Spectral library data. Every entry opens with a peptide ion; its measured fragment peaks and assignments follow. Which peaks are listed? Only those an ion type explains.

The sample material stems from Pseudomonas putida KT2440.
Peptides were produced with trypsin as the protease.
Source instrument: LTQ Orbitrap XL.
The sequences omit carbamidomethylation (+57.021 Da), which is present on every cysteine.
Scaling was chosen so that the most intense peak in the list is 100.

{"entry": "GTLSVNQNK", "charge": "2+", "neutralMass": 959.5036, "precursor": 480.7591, "mz": [72.08,84.08,86.10,129.10,131.08,147.11,159.08,173.13,201.12,243.11,254.15,261.16,503.25,602.32,689.36,802.45], "intensity": [27.1,7.5,100.0,13.3,13.6,8.2,10.8,32.5,12.4,4.1,12.3,4.3,7.8,13.7,28.1,4.6], "label": ["imm. V","imm. K-NH3","imm. L/I","y(1)-H2O","a(2)","y(1)","b(2)","int. LS-CO","int. LS","int. NQ","b(3)-H2O","y(2)","y(4)","y(5)","y(6)","y(7)"]}
Reliability: 99%

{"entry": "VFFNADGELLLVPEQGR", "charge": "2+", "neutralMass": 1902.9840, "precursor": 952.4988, "mz": [175.12,219.15,247.14,262.12,360.20,586.29,685.36,798.44,911.53,1024.62,1210.67,1325.70,1396.73,1510.80], "intensity": [2.6,4.8,9.5,1.3,4.2,100.0,24.9,20.0,14.8,11.0,11.3,12.1,5.4,3.0], "label": ["y(1)","a(2)","b(2)","int. FN","y(3)","y(5)","y(6)","y(7)","y(8)","y(9)","y(11)","y(12)","y(13)","y(14)"]}
Reliability: 99%